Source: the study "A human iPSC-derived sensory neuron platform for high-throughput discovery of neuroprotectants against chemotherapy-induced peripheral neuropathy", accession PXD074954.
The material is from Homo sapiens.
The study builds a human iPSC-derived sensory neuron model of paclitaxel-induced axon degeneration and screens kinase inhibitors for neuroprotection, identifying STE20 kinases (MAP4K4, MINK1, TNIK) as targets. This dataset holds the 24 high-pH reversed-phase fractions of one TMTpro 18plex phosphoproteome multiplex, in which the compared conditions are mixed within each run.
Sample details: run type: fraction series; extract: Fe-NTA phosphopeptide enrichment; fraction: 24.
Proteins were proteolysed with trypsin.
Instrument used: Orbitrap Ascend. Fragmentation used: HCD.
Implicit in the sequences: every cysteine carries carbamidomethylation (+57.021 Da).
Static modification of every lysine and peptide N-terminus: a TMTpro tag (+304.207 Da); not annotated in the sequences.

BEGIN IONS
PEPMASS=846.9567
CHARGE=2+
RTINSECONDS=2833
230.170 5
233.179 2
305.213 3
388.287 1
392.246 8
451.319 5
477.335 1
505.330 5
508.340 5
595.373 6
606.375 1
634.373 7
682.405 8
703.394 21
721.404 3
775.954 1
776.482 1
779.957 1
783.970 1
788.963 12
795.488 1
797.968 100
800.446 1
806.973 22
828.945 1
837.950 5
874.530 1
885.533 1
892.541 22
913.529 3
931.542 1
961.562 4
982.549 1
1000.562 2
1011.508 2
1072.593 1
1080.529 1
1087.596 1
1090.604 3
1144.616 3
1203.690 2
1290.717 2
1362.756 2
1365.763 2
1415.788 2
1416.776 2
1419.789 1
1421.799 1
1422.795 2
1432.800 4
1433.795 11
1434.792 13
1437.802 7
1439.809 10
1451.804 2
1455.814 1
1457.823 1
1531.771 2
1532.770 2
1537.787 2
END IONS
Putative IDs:
1) SLES(ph)PLSSGK | 99%
PTMs: phosphorylation on S4; Elemental formula: C58[13C]14H124N13[15N]4O26P; Calculated mass: 1691.8992 Da; Precursor error: -0.2 ppm; Intensity explained: 64%; Cleavages seen: 9 of 9; Protein match: Protein turtle homolog B (IGSF9B, Q9UPX0); Observed mass: 1691.899 Da
Ion assignments: 797.968 parent-H3PO4++ | 892.541 y6 | 703.394 b4-H3PO4 | 682.405 y4 | 392.246 b1 | 634.373 b3 | 595.373 y3 | 837.950 parent-H2O++ | 505.330 b2 | 508.340 y2 | 451.319 y1 | 961.562 y7-H3PO4 | 913.529 b6-H3PO4 | 1090.604 y8-H3PO4 | 305.213 cleaved tag | 1144.616 b9-H3PO4 | 1203.690 y9-H3PO4 | 1000.562 b7-H3PO4 | 1011.508 b6 | 874.530 y6-H2O | 800.446 b5-H3PO4 | 477.335 a2 | 1080.529 b7-H2O | 795.488 y5 | 1087.596 b8-H3PO4 | 606.375 a3